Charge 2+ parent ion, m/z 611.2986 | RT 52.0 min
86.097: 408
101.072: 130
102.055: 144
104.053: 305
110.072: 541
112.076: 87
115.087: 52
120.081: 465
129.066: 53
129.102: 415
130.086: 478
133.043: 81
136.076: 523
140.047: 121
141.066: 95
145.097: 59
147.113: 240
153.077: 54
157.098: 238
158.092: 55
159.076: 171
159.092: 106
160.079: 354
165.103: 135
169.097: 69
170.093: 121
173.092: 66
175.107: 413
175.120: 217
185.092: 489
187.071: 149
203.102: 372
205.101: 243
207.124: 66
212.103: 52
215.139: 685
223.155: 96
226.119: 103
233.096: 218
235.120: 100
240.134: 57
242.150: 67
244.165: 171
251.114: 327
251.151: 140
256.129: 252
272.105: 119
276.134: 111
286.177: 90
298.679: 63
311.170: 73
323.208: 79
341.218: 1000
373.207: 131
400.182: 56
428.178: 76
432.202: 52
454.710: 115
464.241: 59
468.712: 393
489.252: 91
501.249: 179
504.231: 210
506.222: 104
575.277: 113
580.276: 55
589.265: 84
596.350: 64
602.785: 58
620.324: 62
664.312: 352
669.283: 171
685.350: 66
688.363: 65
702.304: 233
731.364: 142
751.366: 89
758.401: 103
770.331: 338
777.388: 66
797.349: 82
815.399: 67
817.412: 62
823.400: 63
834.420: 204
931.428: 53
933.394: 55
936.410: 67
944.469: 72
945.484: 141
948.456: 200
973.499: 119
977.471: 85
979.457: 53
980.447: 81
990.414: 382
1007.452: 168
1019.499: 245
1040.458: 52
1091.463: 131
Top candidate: TTANGIYC(cam)PPK
Match probability: 0.99
Modifications: carbamidomethylation on C8; Formula: C53H84N14O17S; Source protein: PCI domain-containing protein (NEMVEDRAFT_v1g219029, A7SXG5); Position in protein: 191-201; Taxon: Nematostella vectensis; Residues whose order the peaks leave open: G5-I6
Assigned peaks:
m/z 86.097: imm. L/I
m/z 129.102: y1-H2O
m/z 130.086: y1-NH3
m/z 133.043: imm. C(cam)
m/z 136.076: imm. Y
m/z 147.113: y1
m/z 175.107: a2
m/z 185.092: b2-H2O
m/z 203.102: b2
m/z 244.165: y2
m/z 256.129: b3-H2O
m/z 323.208: y3-H2O
m/z 341.218: y3
m/z 428.178: b5-NH3
m/z 501.249: y4
m/z 602.785: precursor-NH3++
m/z 664.312: y5
m/z 834.420: y7
m/z 931.428: y8-NH3
m/z 948.456: y8
m/z 1019.499: y9

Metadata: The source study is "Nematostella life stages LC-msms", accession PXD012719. The origin of the sample is Nematostella vectensis. Digested with trypsin. Spectra were recorded on Q Exactive using HCD fragmentation.